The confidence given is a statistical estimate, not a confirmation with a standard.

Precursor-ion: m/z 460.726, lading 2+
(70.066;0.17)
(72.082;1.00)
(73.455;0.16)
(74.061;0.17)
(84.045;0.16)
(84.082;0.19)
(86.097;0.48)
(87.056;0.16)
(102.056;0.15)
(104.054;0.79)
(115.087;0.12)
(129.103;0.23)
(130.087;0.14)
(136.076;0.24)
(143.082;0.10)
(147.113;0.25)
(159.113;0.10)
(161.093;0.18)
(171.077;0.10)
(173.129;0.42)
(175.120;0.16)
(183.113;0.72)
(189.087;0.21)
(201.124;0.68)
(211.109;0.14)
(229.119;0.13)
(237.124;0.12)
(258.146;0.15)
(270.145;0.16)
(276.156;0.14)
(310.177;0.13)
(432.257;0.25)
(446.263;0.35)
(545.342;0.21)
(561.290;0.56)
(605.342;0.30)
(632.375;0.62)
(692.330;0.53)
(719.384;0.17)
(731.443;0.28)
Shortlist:
- EVMDGLEK, probability 0.99
Modified residues: none
Elemental formula: C38H65N9O15S
Calculated mass: 919.4321 Da
Intensity explained: 54%
Bonds covered: 5 of 7
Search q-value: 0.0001
Protein match: DNA mismatch repair protein Msh2 (Msh2, P43247)
Location: 483-490
Assigned peaks: 72.08 imm. V | 84.05 imm. E-H2O | 84.08 imm. K-NH3 | 86.10 imm. L/I | 102.06 a1 | 104.05 imm. M | 129.10 y1-H2O | 130.09 y1-NH3 | 147.11 y1 | 201.12 a2 | 211.11 b2-H2O | 229.12 b2 | 258.15 y2-H2O | 276.16 y2 | 446.26 y4 | 561.29 y5 | 692.33 y6
Likely interfering peptide: TSVSLAVSR, charge 2, m/z 460.27; its peaks: 175.12 y1 | 189.09 b2 | 432.26 y4 | 545.34 y5 | 632.38 y6 | 731.44 y7

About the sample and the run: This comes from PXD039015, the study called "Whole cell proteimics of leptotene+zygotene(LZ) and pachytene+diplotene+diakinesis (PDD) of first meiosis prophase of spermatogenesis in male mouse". In terms of species, the sample is from Mus musculus. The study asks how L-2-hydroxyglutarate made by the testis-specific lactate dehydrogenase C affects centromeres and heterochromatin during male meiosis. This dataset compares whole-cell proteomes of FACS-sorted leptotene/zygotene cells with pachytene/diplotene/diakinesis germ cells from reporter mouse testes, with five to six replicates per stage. Digestion enzyme: trypsin. Instrument: Q Exactive Plus; fragmentation: HCD.